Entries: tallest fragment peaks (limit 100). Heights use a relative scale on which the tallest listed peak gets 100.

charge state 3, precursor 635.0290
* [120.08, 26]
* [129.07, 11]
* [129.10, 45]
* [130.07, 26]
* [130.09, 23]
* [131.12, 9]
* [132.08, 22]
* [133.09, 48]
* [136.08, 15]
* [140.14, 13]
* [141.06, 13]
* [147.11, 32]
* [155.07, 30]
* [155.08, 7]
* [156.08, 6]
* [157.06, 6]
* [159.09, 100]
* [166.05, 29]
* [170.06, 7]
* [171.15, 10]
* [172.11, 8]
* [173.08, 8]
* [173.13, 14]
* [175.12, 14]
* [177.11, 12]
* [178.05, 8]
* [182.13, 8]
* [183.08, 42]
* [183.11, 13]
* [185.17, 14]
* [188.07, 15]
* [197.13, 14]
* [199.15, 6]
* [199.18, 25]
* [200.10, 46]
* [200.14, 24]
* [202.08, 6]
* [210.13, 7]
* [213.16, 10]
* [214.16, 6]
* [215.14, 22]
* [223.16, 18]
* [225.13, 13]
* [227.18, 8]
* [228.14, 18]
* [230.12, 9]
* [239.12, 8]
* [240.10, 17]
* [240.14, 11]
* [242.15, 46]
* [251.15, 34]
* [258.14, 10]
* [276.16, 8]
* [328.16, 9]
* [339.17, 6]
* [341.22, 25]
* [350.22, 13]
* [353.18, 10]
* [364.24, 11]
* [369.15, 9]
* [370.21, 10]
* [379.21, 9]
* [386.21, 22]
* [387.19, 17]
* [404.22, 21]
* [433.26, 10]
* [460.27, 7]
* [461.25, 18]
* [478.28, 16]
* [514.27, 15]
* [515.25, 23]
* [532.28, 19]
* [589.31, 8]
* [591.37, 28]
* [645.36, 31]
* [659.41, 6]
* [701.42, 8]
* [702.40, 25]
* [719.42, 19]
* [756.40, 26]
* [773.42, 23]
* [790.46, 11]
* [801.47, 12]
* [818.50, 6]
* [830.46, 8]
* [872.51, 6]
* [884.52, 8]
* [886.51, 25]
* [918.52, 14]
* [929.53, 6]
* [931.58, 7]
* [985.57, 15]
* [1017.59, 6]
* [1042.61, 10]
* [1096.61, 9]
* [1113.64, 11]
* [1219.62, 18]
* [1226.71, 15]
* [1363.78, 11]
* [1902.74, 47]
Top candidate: AQQVLHLQVLQLQQEK, very high
Mods: none | Formula: C84H143N25O25 | Bonds covered: 13 of 15 | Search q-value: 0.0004 | Species: Homo sapiens
Peak identities: y(1) at 147.11, y(2) at 276.16, y(3) at 404.22, y(4) at 532.28, y(5) at 645.36, y(6) at 773.42, y(7) at 886.51, y(8) at 985.57, y(9) at 1113.64, y(10) at 1226.71, y(11) at 1363.78, b(2) at 200.10, b(3) at 328.16, b(7) at 790.46, b(8) at 918.52, b(9) at 1017.59, y(1)-H2O at 129.10, y(1)-NH3 at 130.09, y(2)-H2O at 258.14, y(2)-NH3^2 at 130.07, y(3)-H2O at 386.21, y(3)-NH3 at 387.19, y(4)-H2O at 514.27, y(4)-NH3 at 515.25, y(6)-NH3 at 756.40, y(9)-NH3 at 1096.61, b(2)-NH3 at 183.08, a(2) at 172.11, internal QVL at 341.22, internal VLH at 350.22, internal LHL at 364.24, internal QLQ at 370.21, internal HLQ at 379.21, internal QVLH at 478.28

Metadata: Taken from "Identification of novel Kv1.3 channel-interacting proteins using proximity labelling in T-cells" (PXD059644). The sample analysed here came from Homo sapiens. Recorded for this sample: strain: Jurkat clone E6-1; material: cells; medium: RPMI-1640 with 10% FBS. Enzymatic digestion was performed using trypsin. Instrument for these spectra: Q Exactive. Note that fragments of known charge are reported as if singly charged.